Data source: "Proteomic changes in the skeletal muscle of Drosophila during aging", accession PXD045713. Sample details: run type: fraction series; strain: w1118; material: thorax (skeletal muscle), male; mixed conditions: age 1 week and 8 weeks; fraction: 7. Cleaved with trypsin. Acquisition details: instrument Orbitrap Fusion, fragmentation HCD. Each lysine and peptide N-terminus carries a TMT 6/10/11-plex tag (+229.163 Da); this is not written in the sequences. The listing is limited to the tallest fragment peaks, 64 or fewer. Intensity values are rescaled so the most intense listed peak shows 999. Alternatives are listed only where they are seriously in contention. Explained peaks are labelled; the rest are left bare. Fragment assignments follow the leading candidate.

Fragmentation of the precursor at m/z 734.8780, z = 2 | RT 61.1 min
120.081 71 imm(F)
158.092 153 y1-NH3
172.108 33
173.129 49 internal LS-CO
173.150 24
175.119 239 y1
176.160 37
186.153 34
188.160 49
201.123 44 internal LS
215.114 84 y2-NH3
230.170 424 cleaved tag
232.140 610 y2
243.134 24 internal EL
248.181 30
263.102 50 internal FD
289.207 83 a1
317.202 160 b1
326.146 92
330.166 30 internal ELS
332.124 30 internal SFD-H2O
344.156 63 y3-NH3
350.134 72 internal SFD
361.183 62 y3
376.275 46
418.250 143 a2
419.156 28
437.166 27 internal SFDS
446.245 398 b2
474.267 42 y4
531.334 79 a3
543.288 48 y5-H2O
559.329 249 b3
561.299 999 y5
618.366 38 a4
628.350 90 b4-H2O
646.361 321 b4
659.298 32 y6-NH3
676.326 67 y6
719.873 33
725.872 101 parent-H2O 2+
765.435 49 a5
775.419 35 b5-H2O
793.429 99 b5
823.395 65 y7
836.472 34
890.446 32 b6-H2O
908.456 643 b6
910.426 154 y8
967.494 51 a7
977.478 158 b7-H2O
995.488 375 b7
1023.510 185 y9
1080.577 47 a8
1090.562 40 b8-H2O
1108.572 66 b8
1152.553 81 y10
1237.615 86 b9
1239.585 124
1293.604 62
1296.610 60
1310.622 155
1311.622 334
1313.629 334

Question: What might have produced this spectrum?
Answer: SELSFDSIEGR (99%)

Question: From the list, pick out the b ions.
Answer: b1, b2, b3, b4, b5, b6, b7, b8 and b9.

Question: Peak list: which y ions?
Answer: y1, y2, y3, y4, y5, y6, y7, y8, y9 and y10.

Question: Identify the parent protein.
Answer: Arouser, isoform A (aru, Q8IPW1), residues 597 to 607; the same sequence is also encoded elsewhere (other genes: 1).